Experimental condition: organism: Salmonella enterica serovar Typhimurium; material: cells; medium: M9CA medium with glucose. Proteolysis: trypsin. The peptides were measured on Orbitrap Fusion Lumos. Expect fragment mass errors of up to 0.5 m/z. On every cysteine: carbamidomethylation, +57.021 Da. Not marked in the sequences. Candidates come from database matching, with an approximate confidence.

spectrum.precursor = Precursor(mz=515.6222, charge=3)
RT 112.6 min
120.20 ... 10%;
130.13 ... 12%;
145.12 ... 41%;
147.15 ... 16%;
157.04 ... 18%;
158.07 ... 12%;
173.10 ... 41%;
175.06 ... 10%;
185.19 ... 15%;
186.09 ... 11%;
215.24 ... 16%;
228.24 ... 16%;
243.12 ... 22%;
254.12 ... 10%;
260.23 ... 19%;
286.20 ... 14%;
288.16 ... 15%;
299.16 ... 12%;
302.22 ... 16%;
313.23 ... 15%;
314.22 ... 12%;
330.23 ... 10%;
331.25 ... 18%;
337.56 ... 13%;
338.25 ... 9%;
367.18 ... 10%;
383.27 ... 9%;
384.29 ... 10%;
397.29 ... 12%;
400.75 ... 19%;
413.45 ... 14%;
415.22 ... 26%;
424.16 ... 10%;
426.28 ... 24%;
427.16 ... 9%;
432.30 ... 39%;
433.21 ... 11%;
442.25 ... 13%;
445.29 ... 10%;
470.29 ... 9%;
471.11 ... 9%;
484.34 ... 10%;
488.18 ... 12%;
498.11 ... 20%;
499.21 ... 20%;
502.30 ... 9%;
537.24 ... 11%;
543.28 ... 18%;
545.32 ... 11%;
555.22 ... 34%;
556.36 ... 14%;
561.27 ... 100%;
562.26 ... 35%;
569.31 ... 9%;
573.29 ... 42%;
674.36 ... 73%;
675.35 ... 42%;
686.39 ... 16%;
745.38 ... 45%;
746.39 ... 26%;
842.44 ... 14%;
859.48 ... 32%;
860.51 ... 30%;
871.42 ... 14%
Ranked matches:
1. TAIESALNALETALK: secure
Theoretical neutral mass: 1543.8457 Da
Share of listed intensity explained: 58%
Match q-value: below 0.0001
Residues whose order the peaks leave open: T1-A2
Identified fragments: y5 = 561.27; y6 = 674.36; y7 = 745.38; b6 = 573.29; y6 13C = 675.35; b2 = 173.10; a2 = 145.12; y4 = 432.30; y5 13C = 562.26; y8 = 859.48; b4 = 415.22; y7 13C = 746.39; y2 = 260.23; b8++ = 400.75; y5-H2O = 543.28; y3 = 331.25; y1 = 147.15; b7 = 686.39; y3-H2O = 313.23; b3 = 286.20; b9 = 871.42; y1-NH3 = 130.13; y4 13C = 433.21; a6 = 545.32; b5 = 502.30